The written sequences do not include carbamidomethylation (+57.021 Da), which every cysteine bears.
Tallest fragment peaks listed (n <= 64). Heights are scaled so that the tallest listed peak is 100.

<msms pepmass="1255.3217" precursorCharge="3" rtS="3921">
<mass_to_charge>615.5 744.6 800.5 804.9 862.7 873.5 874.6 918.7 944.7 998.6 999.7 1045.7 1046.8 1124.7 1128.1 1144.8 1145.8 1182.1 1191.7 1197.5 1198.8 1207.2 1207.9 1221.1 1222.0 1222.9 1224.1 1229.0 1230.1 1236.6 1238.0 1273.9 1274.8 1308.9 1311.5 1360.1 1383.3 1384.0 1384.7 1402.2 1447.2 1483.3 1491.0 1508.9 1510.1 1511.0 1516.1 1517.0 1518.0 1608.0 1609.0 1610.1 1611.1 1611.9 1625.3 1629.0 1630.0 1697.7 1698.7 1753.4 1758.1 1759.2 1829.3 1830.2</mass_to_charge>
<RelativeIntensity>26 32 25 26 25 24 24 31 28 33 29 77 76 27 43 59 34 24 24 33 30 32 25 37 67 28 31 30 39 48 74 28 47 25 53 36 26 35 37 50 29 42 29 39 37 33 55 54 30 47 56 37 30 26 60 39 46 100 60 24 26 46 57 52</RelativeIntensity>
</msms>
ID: LN[+0.9840]GGAMRVPTPN[+0.9840]VSLVDLVAELNQEVTAEEVNAALK - less likely; else LNGGAMR[+0.9840]VPTPNVSLVDLVAELN[+0.9840]QEVTAEEVNAALK - less likely; else LN[+0.9840]GGAMRVPTPNVSLVDLVAELNQEVTAEEVNAALK picked at isotope +1 - less likely; else LN[+0.9840]GGAMRVPTPNVSLVDLVAELN[+0.9840]QEVTAEEVNAALK - less likely
Neutral mass: 3762.943 Da
Fragment matches (top candidate): y10 = 1045.7, b31++ = 1625.3, y11 = 1144.8, y17 = 1829.3, b16 = 1609.0, y14 = 1516.1, y14 13C = 1517.0, y17 13C = 1830.2, y15 13C = 1630.0, y15 = 1629.0, b16 13C = 1610.1, y26++ = 1384.0, y11 13C = 1145.8, b10 = 998.6, y7 = 744.6, y9 = 944.7, y12 = 1273.9, y16 = 1758.1, y6 = 615.5, b17++ = 862.7, b8 = 800.5, y8 = 873.5, b23++ = 1182.1

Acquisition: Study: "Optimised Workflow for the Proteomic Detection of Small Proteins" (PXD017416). The sample under study is from Bacillus subtilis subsp. subtilis str. 168. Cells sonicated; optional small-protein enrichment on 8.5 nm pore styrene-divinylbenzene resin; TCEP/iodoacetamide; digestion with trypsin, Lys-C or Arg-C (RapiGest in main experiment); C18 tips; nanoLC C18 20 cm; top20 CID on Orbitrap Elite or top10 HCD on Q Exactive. Sample conditions: strain: 168 trp+; material: cells (intracellular proteins); extract: Lys-C digest; method: LTQ Orbitrap Elite, CID. Digestion enzyme: trypsin. Precursors were fragmented using CID. Fragment masses are of low resolution, good to about 0.5 m/z.